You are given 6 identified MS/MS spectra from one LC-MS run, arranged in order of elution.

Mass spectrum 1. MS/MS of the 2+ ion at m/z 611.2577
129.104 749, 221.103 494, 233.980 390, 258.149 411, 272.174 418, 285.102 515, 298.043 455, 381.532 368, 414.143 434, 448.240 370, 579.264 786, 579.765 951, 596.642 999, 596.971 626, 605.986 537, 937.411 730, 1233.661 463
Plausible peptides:
  M[+15.9949]HEWM[+15.9949]AEQK (good)
Elemental formula: C51H76N14O17S2
Calculated mass: 1220.4954 Da
Precursor mass error: +4.4 ppm
Protein: NADH-quinone oxidoreductase subunit D (nuoD, A0A4P6HLG8)
Marked peaks:
  129.104 y1-H2O
  221.103 b2-CH4SO
  258.149 y2-NH3
  285.102 b2
  414.143 b3
  937.411 y7

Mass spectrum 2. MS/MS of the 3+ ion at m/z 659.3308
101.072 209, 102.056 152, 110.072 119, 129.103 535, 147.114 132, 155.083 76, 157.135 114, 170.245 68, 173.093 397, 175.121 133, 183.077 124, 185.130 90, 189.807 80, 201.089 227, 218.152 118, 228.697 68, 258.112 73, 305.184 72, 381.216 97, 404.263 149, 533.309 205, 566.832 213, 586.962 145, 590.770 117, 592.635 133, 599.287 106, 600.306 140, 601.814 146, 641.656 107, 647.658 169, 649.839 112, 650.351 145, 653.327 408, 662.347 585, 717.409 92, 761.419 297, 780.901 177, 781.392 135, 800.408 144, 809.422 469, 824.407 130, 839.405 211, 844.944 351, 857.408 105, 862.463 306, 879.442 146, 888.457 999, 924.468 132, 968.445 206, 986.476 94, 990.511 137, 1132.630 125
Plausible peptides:
  EASAGGREVEQTVEETRK (firm)
Elemental formula: C79H134N26O33
Calculated mass: 1974.9607 Da
Precursor mass error: +5.0 ppm
Protein: Chemotaxis protein (C3Y92_04050, A0A4P6HIS8)
Marked peaks:
  101.072 immonium Q
  102.056 a1
  129.103 y1-H2O
  147.114 y1
  173.093 a2
  183.077 b2-H2O
  201.089 b2
  258.112 int. EQ
  381.216 y6(2+)
  404.263 y3
  533.309 y4
  592.635 y16(3+)
  599.287 b12-H2O(2+)
  653.327 parent-H2O(3+)
  662.347 y5
  761.419 y6
  780.901 y13(2+)
  800.408 y14-H2O(2+)
  809.422 y14(2+)
  839.405 b9-H2O
  844.944 y15(2+)
  857.408 b9
  862.463 y7
  879.442 y16-H2O(2+)
  888.457 y16(2+)
  968.445 b10-H2O
  986.476 b10
  990.511 y8

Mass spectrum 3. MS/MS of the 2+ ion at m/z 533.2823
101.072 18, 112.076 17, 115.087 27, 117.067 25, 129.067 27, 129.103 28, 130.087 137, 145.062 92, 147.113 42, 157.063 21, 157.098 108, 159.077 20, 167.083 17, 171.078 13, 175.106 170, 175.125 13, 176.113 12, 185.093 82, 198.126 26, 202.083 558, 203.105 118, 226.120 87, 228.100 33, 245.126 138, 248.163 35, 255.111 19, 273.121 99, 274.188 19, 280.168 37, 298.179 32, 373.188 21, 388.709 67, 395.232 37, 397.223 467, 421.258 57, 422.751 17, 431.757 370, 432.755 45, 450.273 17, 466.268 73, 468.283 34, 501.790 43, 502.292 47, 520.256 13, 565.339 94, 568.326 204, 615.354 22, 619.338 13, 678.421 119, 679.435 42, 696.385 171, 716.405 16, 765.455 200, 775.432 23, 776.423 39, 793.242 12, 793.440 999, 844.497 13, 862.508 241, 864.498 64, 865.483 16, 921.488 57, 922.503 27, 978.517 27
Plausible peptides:
  SGGAPQFFVR (firm)
Elemental formula: C49H72N14O13
Calculated mass: 1064.5403 Da
Precursor mass error: +9.1 ppm
Protein: Thiosulfate reductase (C3Y92_16355, A0A4P6HN92)
Marked peaks:
  101.072 immonium Q
  117.067 a2
  129.067 int. GA
  145.062 b2
  198.126 int. PQ-CO
  202.083 b3
  226.120 int. PQ
  245.126 a4
  255.111 b4-H2O
  273.121 b4
  274.188 y2
  373.188 int. PQF
  388.709 y6-NH3(2+)
  397.223 y6(2+)
  421.258 y3
  520.256 int. PQFF
  568.326 y4
  696.385 y5
  793.440 y6
  978.517 y9
Looks chimeric with: TTPSIVAFTK (2+), giving y1 147.113, b2 203.105, y2 248.163, y3 395.232, y4 466.268, y5 565.339, y6 678.421, y7 765.455, y8 862.508

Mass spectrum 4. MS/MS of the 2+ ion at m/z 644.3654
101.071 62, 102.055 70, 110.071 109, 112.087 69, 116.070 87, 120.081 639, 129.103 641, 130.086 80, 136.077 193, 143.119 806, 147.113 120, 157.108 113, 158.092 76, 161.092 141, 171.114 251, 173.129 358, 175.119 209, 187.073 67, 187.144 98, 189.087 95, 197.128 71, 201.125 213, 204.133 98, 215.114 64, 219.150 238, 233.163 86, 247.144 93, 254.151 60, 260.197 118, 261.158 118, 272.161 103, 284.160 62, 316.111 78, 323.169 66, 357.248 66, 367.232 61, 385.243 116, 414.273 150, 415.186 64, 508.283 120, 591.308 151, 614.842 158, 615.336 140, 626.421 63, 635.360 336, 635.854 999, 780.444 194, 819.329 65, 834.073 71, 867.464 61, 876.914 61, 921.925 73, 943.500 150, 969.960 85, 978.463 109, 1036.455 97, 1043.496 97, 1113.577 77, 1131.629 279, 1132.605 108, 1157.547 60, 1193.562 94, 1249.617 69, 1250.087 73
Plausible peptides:
  RPGGILGEYIGR (good)
Elemental formula: C57H94N18O16
Calculated mass: 1286.7095 Da
Precursor mass error: +5.2 ppm
Protein: Class I SAM-dependent methyltransferase (C3Y92_12025, A0A4P6I264)
Marked peaks:
  102.055 immonium E
  112.087 immonium R-NH3
  136.077 immonium Y
  157.108 y1-H2O
  158.092 y1-NH3
  175.119 y1
  215.114 y2-NH3
  508.283 y4
  635.360 parent-H2O(2+)
  635.854 parent-NH3(2+)
  780.444 b8
  943.500 b9
  1131.629 y11

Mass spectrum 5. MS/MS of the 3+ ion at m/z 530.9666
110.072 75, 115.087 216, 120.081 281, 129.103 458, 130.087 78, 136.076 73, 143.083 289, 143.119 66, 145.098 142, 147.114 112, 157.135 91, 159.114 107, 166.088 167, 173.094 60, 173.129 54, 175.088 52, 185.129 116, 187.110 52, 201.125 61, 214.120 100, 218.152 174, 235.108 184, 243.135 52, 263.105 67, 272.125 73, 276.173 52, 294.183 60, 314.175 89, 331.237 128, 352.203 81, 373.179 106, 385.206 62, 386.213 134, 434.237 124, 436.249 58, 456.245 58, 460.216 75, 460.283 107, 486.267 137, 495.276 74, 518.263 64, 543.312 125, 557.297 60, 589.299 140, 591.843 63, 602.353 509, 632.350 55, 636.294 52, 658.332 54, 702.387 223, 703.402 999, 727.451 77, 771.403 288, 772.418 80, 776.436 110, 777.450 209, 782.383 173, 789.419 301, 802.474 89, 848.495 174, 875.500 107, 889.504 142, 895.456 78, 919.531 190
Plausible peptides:
  DFKPTLSVTAAELAK (firm)
Elemental formula: C72H119N17O23
Calculated mass: 1589.8665 Da
Precursor mass error: +7.2 ppm
Protein: Adenylyl-sulfate reductase subunit alpha (aprA, A0A4P6HRV0)
Marked peaks:
  115.087 int. AA-CO
  120.081 immonium F
  129.103 y1-H2O
  130.087 y1-NH3
  143.083 int. AA
  145.098 int. TA-CO
  147.114 y1
  157.135 int. LA-CO
  159.114 int. SV-CO
  173.094 int. TA
  185.129 int. LA
  187.110 int. SV
  201.125 y2-NH3
  218.152 y2
  235.108 a2
  243.135 int. EL
  263.105 b2
  272.125 int. AAE
  276.173 int. FK
  314.175 int. AEL
  331.237 y3
  352.203 y7(2+)
  386.213 b7-H2O(2+)
  436.249 y9-H2O(2+)
  460.283 y4
  486.267 b9-H2O(2+)
  495.276 b9(2+)
  543.312 y11-H2O(2+)
  557.297 b11-H2O(2+)
  589.299 b5
  591.843 y12-H2O(2+)
  602.353 y6
  702.387 b6
  703.402 y7
  771.403 b7-H2O
  789.419 b7
  802.474 y8
  889.504 y9

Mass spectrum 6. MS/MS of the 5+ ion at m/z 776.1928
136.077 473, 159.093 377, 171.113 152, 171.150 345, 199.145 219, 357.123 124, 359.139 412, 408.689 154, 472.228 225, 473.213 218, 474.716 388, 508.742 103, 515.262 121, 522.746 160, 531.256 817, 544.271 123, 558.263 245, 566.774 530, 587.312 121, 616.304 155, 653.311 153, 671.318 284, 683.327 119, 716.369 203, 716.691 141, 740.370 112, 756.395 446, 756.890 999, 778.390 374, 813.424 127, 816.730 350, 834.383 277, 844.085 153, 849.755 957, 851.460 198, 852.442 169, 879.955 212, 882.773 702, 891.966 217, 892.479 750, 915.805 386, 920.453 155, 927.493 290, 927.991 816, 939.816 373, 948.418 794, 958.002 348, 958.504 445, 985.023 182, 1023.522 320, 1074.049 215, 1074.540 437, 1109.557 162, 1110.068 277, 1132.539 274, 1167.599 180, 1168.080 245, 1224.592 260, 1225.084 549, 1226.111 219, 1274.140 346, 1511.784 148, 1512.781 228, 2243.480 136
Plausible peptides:
  RGDGSPTYNLAVVVDDATMGVTHIIRGDDHLNNTPR (good)
Elemental formula: C163H262N52O56S
Calculated mass: 3875.8973 Da
Precursor mass error: +7.8 ppm
Protein: Glutamate--tRNA ligase (gltX, A0A4P6HHH1)
Marked peaks:
  136.077 immonium Y
  171.113 int. AV
  171.150 int. VV-CO
  199.145 int. VV
  408.689 b8-H2O(2+)
  473.213 b5
  474.716 b9(2+)
  522.746 b10-NH3(2+)
  531.256 b10(2+)
  558.263 b11-NH3(2+)
  566.774 b11(2+)
  616.304 b12(2+)
  653.311 b7-H2O
  671.318 b7
  716.369 y19(3+)
  778.390 y21(3+)
  816.730 y22(3+)
  834.383 b8
  849.755 y23(3+)
  851.460 y7
  879.955 y15(2+)
  882.773 y24(3+)
  915.805 y25(3+)
  948.418 b9
  958.002 y17(2+)
  958.504 y17(2+) isotope
  1023.522 y18(2+)
  1074.049 y19(2+)
  1109.557 y20(2+)
  1110.068 y20(2+) isotope
  1132.539 b11
  1224.592 y22(2+)
  1225.084 y22(2+) isotope
  1274.140 y23(2+)

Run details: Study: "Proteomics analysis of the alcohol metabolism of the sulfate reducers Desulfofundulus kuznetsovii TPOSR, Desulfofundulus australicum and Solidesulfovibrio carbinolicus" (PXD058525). Label-free proteomics of sulfate-reducing bacteria grown on different alcohols as electron donors, with lactate as a non-alcohol control, to identify the alcohol dehydrogenases and aldehyde oxidoreductases used. Desulfofundulus kuznetsovii TPOSR was grown on methanol, ethanol, propanediols, butanol, pentanol and heptanol, with and without cobalt and vitamin B12. Desulfofundulus australicum and Solidesulfovibrio carbinolicus were grown on methanol, ethanol and lactate, in biological triplicates. Experimental condition: material: cells; genotype: wild type; treatment: electron donor: methanol; dose: 20 mM; medium: sulfate basal medium with cobalt and vitamin B12; time: mid-exponential phase. The peptides result from digestion with trypsin. Tandem mass spectra were obtained on Orbitrap Exploris 480 by means of HCD fragmentation.